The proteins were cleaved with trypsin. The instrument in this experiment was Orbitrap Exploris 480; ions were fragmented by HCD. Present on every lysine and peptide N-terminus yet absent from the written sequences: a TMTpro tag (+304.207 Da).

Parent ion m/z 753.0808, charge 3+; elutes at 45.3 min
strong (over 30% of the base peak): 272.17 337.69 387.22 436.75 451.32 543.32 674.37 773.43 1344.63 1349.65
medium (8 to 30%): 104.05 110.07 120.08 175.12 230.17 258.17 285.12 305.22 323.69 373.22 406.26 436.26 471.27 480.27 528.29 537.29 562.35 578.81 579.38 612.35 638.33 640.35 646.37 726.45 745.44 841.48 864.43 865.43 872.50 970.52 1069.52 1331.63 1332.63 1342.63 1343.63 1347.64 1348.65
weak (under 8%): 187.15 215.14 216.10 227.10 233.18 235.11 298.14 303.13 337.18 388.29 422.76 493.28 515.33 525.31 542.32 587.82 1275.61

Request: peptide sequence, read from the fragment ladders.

The neutral mass calculated from the precursor m/z 753.0808 and charge 3+ is 2256.221 Da.

y series, C-terminal end first, starting from the mass of water plus a proton (19.018):
y1 451.32: +432.30 = K(+304.21)
y2 579.38: +128.06 = Q
y3 726.45: +147.07 = F
y4 841.48: +115.03 = D
y5 970.52: +129.04 = E
Gap from the last y ion to MH+: 1286.71 = unidentified residues

Reading from the N-terminal end, the b series starts at a proton (1.007):
b1 406.26: +405.25 = T with the terminal +304.21
b2 543.32: +137.06 = H
b3 674.37: +131.05 = M
b4 773.43: +99.06 = V
b5 872.50: +99.07 = V

Given the precursor mass, the b ion at 872.50 and the y ion at 970.52 break bonds that are 415.22 apart: unidentified residues

That gives THMVV(415.22 Da)EDFQK; these steps do not settle the rest.

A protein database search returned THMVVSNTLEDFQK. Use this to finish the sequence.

- SNTL: calculated 415.207, observed 415.22
Whole peptide: calculated 2256.207 Da, measured 2256.221.

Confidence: very strong, 99%
What each peak is:
mz,ion
337.69,b(3)^2+
543.32,b(2)
387.22,b(4)^2+
272.17,b(2)^2+
451.32,y(1)
674.37,b(3)
773.43,b(4)
436.75,b(5)^2+
104.05,immonium M
579.38,y(2)
578.81,b(8)-H2O^2+
872.50,b(5)
726.45,y(3)
841.48,y(4)
471.27,b(6)-H2O^2+
120.08,immonium F
406.26,b(1)
305.22,cleaved tag
970.52,y(5)
562.35,y(2)-NH3
646.37,a(3)
528.29,b(7)-H2O^2+
537.29,b(7)^2+
745.44,a(4)
285.12,int SNT-H2O
480.27,b(6)^2+
110.07,immonium H
587.82,b(8)^2+
515.33,a(2)
525.31,b(2)-H2O
303.13,int SNT
215.14,int TL
187.15,int TL-CO
216.10,int NT